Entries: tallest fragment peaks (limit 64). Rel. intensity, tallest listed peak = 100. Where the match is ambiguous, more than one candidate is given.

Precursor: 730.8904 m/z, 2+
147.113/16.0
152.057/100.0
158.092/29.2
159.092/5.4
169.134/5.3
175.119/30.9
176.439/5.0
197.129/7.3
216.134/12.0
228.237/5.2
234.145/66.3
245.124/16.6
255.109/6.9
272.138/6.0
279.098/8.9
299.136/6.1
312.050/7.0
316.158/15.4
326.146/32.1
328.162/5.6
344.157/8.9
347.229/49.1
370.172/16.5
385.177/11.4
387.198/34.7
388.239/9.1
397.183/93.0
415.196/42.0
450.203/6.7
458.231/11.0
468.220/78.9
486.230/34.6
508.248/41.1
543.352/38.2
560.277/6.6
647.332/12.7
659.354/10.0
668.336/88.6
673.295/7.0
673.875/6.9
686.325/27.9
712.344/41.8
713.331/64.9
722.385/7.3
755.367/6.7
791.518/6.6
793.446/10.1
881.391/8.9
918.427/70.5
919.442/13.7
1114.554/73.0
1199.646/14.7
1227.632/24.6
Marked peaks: y1 +K (147.113) | y2 +S (234.145) | y3 +L (347.229) | y5 +PV (543.352) | y7 +SY (793.446) | b2 +DR (272.138) | b6 (668.336) | b7 +S (755.367) | b8 +Y (918.427) | b9^2 +P (508.248) | b10 +V (1114.554) | b11 +L (1227.632) | y2-18 (216.134) | b2-17 (255.109) | a11 (1199.646) | parent-17^2 (722.385)
Best hit: DRLPAN(deam)SYPVLSK
Conf.: 0.95
Modifications: deamidation on N6
Share of listed intensity explained: 39%
Bonds covered: 8 of 12
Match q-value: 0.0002
Protein: Acetyl-CoA carboxylase (pod-2, H2L0M0)
Order not fixed by the main ion series: D1-R2, L3-N6

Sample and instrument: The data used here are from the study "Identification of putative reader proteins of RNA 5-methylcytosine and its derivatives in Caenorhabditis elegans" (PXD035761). The sample was sourced from Caenorhabditis elegans. Proteolytic enzyme: trypsin. The peptides were measured on Q Exactive. Multiply charged fragments may be listed at their singly charged m/z, since the data were charge-deconvoluted.